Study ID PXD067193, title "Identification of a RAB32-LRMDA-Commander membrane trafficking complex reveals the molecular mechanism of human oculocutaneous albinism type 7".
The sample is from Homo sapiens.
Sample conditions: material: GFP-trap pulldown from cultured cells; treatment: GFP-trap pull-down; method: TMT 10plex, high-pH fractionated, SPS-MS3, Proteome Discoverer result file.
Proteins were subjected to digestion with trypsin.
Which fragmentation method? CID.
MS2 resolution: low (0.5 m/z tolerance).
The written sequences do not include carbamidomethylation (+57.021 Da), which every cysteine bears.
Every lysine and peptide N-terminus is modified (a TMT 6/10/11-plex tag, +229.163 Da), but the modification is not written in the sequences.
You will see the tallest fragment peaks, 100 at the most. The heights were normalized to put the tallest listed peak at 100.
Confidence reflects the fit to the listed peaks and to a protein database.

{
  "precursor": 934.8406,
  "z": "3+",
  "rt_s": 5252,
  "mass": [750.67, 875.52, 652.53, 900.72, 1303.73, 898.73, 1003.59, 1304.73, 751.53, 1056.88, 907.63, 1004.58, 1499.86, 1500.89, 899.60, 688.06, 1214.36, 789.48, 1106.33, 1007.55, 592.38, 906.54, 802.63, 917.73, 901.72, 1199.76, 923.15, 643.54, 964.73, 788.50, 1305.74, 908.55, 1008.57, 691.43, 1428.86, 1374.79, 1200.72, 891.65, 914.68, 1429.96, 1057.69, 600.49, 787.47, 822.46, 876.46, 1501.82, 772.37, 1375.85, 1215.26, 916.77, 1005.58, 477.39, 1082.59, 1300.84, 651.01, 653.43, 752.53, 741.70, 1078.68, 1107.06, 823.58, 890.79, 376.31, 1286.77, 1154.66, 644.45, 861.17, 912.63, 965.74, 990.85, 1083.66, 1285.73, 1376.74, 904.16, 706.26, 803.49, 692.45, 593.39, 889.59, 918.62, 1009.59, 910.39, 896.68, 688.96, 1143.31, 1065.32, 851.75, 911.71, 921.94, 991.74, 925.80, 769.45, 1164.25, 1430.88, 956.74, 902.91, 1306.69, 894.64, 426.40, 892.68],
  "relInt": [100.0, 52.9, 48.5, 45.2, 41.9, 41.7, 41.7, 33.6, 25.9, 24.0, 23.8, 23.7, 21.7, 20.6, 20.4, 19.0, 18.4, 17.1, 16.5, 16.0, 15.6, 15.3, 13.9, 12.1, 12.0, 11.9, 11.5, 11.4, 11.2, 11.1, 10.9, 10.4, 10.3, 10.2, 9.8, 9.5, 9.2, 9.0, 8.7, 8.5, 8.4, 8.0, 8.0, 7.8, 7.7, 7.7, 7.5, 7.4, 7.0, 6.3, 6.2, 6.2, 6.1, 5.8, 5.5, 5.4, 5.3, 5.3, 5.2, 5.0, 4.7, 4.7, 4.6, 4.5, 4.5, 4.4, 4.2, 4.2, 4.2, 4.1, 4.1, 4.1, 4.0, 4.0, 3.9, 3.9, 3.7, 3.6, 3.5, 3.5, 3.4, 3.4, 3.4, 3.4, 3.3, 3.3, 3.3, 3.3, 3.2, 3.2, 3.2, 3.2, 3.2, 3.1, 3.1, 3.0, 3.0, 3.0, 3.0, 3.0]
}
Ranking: {"TVTSGSIQPVTQAPQAGQMVDTK": 0.99}
PTMs: only the fixed ones | Molecular formula: C114[13C]8H206N30[15N]2O40S | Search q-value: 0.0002 | Protein: Rab11 family-interacting protein 5 (RAB11FIP5, Q9BXF6) | Protein's organism: Homo sapiens | Residues whose order the peaks leave open: T1-I7, P9-V10, P14-Q15, G17-Q18
Identified fragments:
* 376.31 = y1
* 477.39 = y2
* 592.38 = y3
* 593.39 = y3 isotope
* 600.49 = b10++ or b4-H2O
* 651.01 = b11++
* 652.53 = y10++
* 688.06 = y11++
* 691.43 = y4
* 692.45 = y4 isotope
* 750.67 = b13++
* 802.63 = y13++
* 822.46 = y5
* 823.58 = y5 isotope
* 875.52 = b7
* 876.46 = b7 isotope
* 891.65 = y15-H2O++
* 898.73 = b16++
* 900.72 = y15++
* 964.73 = y16++
* 1003.59 = b8
* 1004.58 = b8 isotope
* 1007.55 = y7
* 1008.57 = y7 isotope
* 1056.88 = b19++
* 1078.68 = y8
* 1082.59 = b9-H2O
* 1106.33 = b20++
* 1199.76 = b10
* 1200.72 = b10 isotope
* 1214.36 = b22++
* 1285.73 = y10-H2O
* 1300.84 = b11
* 1303.73 = y10
* 1304.73 = y10 isotope
* 1374.79 = y11
* 1375.85 = y11 isotope
* 1428.86 = b12
* 1429.96 = b12 isotope
* 1499.86 = b13
* 1500.89 = b13 isotope